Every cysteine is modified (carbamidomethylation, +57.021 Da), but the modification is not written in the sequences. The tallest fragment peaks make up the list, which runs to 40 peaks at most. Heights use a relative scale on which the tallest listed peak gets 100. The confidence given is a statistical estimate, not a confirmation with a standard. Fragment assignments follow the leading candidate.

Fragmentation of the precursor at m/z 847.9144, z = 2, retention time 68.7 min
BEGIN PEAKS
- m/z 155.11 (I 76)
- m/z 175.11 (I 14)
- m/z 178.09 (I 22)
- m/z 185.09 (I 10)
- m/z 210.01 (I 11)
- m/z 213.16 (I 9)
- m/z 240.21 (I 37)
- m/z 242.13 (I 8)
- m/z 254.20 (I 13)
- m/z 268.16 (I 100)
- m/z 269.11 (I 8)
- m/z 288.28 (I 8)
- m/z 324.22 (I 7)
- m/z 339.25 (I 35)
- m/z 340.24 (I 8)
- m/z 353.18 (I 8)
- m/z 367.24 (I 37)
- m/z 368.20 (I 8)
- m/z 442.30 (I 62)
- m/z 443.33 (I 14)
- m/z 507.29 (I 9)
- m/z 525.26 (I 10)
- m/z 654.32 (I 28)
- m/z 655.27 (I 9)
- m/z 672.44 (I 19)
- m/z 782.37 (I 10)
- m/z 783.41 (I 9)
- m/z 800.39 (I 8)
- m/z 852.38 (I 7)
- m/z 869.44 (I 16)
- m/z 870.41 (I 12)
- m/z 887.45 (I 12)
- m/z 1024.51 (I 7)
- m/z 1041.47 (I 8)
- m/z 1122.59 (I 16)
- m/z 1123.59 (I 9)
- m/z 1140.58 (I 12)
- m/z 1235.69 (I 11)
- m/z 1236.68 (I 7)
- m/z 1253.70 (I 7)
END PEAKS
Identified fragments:
y(2) 175.11
y(3) 288.28
b(3)-NH3 324.22
y(5) 442.30
y(5) 13C 443.33
b(5)-NH3 525.26
y(7) or b(6)-NH3 654.32
b(7)-H2O 782.37
b(7) 800.39
b(8)-H2O 869.44
b(8) 887.45
b(10) 1041.47
b(11)-H2O 1122.59
b(11)-H2O 13C 1123.59
b(11) 1140.58
b(12)-H2O 1235.69
b(12) 1253.70
Leading candidate: QPDSNEESPGVIPGIVG - 99%
Modifications: none; Chemical formula: C72H115N19O28; Explained intensity: 35%; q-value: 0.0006; Precursor neutral mass: 1693.814 Da; Residues the ladder does not order: Q1-E7, P9-G10, P13-G14, V16-G17

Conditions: The sample was digested using trypsin. These are HCD spectra. Expect fragment mass errors of up to 0.5 m/z.